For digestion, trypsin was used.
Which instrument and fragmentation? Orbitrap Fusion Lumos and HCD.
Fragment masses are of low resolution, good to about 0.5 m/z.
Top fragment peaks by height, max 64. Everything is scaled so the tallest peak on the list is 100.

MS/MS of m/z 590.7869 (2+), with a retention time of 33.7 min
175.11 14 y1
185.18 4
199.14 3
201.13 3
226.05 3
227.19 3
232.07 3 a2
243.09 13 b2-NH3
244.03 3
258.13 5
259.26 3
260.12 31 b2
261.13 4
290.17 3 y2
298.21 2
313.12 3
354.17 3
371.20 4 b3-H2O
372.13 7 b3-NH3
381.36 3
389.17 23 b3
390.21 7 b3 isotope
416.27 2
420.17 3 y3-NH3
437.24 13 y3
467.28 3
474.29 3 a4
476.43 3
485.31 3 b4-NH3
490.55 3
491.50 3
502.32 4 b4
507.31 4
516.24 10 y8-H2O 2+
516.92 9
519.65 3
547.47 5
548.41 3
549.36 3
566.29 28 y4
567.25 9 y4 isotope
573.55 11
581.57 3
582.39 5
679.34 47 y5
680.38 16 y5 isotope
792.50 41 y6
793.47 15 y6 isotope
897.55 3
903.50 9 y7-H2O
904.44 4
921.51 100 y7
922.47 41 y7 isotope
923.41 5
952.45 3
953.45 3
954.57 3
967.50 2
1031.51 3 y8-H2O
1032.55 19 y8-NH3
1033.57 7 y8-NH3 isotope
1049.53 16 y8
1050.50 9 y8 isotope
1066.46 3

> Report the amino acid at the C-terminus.
Arginine (R)

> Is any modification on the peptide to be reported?
Nope.

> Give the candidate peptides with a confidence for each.
MQEIIEFDR, probability 99%

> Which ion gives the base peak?
m/z 921.51: y7, the last 7 residues (EIIEFDR), charge 1+.